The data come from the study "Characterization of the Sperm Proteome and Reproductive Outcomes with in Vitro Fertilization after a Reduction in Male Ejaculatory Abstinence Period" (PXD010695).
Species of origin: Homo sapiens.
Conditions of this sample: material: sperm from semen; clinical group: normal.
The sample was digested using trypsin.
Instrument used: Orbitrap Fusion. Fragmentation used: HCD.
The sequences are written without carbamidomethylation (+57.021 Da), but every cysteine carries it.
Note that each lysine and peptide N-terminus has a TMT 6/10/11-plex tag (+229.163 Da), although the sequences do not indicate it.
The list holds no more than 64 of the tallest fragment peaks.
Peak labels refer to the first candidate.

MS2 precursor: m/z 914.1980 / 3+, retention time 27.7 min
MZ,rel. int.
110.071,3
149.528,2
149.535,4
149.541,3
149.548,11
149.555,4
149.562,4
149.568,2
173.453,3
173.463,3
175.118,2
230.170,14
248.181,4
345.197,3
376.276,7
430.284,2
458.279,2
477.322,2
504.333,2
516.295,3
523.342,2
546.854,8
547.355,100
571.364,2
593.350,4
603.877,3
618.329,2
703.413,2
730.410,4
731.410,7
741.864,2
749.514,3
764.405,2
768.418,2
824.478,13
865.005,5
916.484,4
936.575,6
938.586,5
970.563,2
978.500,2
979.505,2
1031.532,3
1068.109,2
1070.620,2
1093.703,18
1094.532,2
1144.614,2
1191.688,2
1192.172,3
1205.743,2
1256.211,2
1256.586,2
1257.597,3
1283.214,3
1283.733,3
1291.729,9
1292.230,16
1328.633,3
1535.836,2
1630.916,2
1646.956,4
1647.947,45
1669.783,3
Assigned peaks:
ion	m/z
y1	376.276
y2	477.322
y6	1205.743
y10 2+	970.563
y12 2+	1070.620
y14 2+	1191.688
b6	916.484
b9	1535.836
b9 2+	768.418
b12 2+	1068.109
cleaved tag	230.170
Interpretation: ELETVDFKDKLEETK [90%]
Molecular formula: C112[13C]16H210N22[15N]4O38 | Share of listed intensity explained: 10% | Cleavages seen: 8 of 14 | Source protein: Serpin B5 (SERPINB5, P36952) | Observed mass: 2739.572 Da | Order not shown by the fragments: L2-E3, T4-V5, F7-D9, K10-E12